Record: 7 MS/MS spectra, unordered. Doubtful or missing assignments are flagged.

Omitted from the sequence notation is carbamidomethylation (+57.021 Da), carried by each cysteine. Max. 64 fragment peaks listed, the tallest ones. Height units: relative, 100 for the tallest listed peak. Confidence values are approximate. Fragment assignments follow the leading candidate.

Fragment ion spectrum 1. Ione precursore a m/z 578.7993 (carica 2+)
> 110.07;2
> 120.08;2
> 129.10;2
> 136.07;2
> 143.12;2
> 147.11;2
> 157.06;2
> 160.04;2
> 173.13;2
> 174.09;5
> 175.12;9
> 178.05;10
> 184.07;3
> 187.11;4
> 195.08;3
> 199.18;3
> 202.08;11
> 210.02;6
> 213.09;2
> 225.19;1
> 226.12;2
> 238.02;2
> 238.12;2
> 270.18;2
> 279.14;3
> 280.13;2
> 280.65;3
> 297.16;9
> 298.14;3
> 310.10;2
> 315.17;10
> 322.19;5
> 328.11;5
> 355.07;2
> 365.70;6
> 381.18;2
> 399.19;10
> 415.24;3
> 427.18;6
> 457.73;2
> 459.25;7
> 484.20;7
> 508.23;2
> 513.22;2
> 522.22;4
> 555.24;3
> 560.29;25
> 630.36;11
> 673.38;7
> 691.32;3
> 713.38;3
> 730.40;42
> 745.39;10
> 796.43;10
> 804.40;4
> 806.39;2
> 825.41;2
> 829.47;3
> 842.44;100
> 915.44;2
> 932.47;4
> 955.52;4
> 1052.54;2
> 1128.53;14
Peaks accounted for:
ion	m/z
y1	175.12
y5	630.36
y6	745.39
y7	842.44
y8	955.52
b2	202.08
b3	315.17
y7-NH3	825.41
b2-H2O	184.07
b3-H2O	297.16
b3-NH3	298.14
a2	174.09
int(PD)	213.09
int(PDS(fo)-H2O)	310.10
int(PDS(fo))	328.11
int(PDS(fo)V)	427.18
int(PDS(fo)VQ)	555.24
Hits:
1. NSLPDS(fo)VQIR [85%]

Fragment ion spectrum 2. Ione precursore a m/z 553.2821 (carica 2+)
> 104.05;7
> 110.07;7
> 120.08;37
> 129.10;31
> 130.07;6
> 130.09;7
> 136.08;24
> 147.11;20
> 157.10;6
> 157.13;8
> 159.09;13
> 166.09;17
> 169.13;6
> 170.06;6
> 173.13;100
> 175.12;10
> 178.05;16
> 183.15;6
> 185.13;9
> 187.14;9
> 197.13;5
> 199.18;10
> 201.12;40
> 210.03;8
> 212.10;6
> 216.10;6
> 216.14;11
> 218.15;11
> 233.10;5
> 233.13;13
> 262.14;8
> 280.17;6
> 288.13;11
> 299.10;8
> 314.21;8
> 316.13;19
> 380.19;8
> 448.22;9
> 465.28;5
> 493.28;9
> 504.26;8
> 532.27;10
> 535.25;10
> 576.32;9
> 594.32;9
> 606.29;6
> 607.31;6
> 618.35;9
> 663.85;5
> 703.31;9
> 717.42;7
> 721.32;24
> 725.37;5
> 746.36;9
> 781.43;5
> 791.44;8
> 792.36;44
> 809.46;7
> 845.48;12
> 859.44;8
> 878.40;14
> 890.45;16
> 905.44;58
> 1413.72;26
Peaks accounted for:
ion	m/z
y1	147.11
y2	262.14
y3	448.22
y4	535.25
y5	606.29
y6	721.32
y7	792.36
y8	905.44
b2	201.12
b3	314.21
y1-H2O	129.10
y1-NH3	130.09
y6-H2O	703.31
a2	173.13
int(LA-CO)	157.13
int(LA)	185.13
immonium W	159.09
Hits:
1. SILAS(fo)ASWDK [90%]

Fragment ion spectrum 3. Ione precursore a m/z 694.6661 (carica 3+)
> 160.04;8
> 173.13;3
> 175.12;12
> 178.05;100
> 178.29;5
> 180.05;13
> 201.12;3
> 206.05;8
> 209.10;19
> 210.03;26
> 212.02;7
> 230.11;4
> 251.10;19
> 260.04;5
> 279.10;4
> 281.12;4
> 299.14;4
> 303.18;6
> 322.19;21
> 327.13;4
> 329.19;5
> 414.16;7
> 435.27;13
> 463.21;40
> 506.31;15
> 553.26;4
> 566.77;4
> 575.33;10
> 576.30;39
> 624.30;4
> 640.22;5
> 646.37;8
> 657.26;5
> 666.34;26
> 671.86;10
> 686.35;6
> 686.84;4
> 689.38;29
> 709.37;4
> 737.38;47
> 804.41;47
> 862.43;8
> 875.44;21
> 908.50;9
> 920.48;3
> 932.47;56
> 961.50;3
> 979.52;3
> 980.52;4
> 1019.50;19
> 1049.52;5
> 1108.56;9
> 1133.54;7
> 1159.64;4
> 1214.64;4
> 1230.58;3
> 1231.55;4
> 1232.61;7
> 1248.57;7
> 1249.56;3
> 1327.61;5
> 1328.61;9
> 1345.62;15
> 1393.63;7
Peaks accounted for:
ion	m/z
y1	175.12
y2	303.18
y3	463.21
y4	576.30
y5	689.38
y6	804.41
y7	875.44
y8	932.47
y9	1019.50
y10	1133.54
y11	1248.57
y12	1345.62
b2	209.10
b3	322.19
b4	435.27
b5	506.31
b6	666.34
b7	737.38
b14	1393.63
y11-NH3	1231.55
y12-H2O	1327.61
b11-H2O²⁺	566.77
int(PS(fo)N)	327.13
int(PS(fo)NS)	414.16
Hits:
1. AHILACAPS(fo)NSGADLLCQR [90%]

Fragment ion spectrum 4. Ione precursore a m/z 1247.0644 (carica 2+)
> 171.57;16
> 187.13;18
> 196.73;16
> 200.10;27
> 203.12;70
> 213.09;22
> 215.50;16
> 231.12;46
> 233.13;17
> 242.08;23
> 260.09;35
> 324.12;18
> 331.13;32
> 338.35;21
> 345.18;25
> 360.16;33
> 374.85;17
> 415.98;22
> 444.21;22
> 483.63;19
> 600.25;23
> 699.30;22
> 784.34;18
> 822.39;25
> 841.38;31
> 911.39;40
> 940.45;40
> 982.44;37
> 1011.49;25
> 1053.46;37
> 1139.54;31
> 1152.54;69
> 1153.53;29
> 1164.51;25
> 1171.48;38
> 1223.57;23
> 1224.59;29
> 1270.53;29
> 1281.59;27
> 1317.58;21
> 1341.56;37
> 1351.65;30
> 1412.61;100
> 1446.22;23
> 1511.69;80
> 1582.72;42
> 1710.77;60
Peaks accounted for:
ion	m/z
y10	982.44
y12	1152.54
y13	1223.57
b2	231.12
b3	360.16
b10	1171.48
b11	1270.53
b12	1341.56
b13	1412.61
b14	1511.69
b15	1582.72
b16	1710.77
b23²⁺	1164.51
y17-H2O²⁺	822.39
a2	203.12
int(AQ)	200.10
int(PD)	213.09
int(GSD-H2O)	242.08
int(GSD)	260.09
int(AGSD)	331.13
int(PYSDHV)	699.30
Hits:
1. VMEPDPYSDHVAAVAQSSAGSDLF [90%]

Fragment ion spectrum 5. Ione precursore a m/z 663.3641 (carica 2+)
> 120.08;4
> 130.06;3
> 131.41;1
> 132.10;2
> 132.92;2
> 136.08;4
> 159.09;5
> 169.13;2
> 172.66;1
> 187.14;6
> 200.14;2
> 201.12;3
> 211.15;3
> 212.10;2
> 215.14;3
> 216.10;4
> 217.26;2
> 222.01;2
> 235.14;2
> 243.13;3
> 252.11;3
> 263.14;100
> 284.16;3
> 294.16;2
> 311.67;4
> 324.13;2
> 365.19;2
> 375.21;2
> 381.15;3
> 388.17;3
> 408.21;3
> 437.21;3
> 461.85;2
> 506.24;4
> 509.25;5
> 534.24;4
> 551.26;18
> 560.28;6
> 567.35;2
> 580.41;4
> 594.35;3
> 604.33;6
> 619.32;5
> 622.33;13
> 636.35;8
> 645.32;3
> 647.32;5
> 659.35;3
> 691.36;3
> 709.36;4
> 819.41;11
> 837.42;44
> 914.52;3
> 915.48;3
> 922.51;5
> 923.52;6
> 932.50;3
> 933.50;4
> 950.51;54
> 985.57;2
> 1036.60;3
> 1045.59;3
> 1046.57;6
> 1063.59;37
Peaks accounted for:
ion	m/z
y2	263.14
b3	294.16
b4	408.21
b5	509.25
b6	622.33
b6²⁺	311.67
b7	709.36
b8	837.42
b9	950.51
b10	1063.59
b6-H2O	604.33
b7-H2O	691.36
b8-H2O	819.41
b9-H2O	932.50
b10-H2O	1045.59
b10-NH3	1046.57
a9	922.51
int(TI-CO)	187.14
int(IS)	201.12
int(IP)	211.15
int(TI)	215.14
int(NT)	216.10
immonium F	120.08
Hits:
1. HGVNTISQIIPF [99%]

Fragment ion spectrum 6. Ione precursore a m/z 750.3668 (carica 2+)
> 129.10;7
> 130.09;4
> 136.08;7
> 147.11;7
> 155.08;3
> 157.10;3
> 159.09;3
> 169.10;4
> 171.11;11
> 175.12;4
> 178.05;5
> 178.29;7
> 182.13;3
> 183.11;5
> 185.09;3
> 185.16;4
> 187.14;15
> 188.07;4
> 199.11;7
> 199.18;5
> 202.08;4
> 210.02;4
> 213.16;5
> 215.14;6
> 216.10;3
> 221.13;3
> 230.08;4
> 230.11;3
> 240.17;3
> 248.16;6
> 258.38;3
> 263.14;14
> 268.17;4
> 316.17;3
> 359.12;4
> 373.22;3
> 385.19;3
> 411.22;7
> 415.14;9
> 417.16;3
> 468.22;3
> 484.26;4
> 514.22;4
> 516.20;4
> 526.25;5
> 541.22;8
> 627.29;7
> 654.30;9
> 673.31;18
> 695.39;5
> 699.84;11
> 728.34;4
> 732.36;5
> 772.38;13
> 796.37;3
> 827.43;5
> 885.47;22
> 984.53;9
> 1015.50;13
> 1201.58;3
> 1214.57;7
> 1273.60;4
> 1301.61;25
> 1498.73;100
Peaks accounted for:
ion	m/z
y1	147.11
y2	248.16
y3	411.22
y4	526.25
y5	673.31
y6	772.38
y7	885.47
y8	984.53
y11	1301.61
y12²⁺	699.84
b2	199.11
b7	728.34
y1-H2O	129.10
y1-NH3	130.09
y8-NH3²⁺	484.26
a2	171.11
int(PSS(fo)D)	415.14
int(SS(fo)DV)	417.16
int(PSS(fo)DV)	514.22
int(PSS(fo)DVL)	627.29
immonium Y	136.08
Hits:
1. TPSS(fo)DVLVFDYTK [75%]
2. TPS(fo)SDVLVFDYTK [10%]
These differ only in where the modification sits.

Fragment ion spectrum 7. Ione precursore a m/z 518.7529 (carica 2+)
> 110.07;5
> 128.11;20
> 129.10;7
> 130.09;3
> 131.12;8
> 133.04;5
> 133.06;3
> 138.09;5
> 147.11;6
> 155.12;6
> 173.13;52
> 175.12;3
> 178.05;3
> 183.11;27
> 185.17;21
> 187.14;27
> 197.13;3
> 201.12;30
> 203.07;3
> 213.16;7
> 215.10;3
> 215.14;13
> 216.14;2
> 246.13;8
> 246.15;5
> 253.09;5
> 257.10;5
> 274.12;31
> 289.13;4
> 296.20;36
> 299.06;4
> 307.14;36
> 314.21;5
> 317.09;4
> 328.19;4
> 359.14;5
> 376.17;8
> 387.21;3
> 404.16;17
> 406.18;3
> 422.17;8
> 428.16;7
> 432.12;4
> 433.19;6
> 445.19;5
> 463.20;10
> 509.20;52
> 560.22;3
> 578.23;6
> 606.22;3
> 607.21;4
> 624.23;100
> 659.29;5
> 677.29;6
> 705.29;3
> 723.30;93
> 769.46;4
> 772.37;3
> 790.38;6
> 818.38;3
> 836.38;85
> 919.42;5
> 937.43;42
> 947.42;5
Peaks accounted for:
ion	m/z
y1	147.11
y2	307.14
y3	422.17
y4	509.20
y5	624.23
y6	723.30
y7	836.38
y8	937.43
b2	201.12
b3	314.21
y1-H2O	129.10
y1-NH3	130.09
y2-H2O	289.13
y3-H2O	404.16
y5-H2O	606.22
y5-NH3	607.21
y6-H2O	705.29
y7-H2O	818.38
y8-H2O	919.42
b2-H2O	183.11
b3-H2O	296.20
a2	173.13
int(LV-CO)	185.17
int(TL-CO)	187.14
int(TL-H2O)	197.13
int(DS)	203.07
int(LV)	213.16
int(VD)	215.10
int(TL)	215.14
int(LVD)	328.19
immonium C(cam)	133.04
int(TL)+i	216.14
Hits:
1. VTLVDSS(fo)CK [85%]

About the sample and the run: Sample origin: Mus musculus. The proteins had been digested by trypsin. Source instrument: Orbitrap Fusion Lumos. Processing: isotope clusters collapsed and converted to charge 1; other peaks left as measured.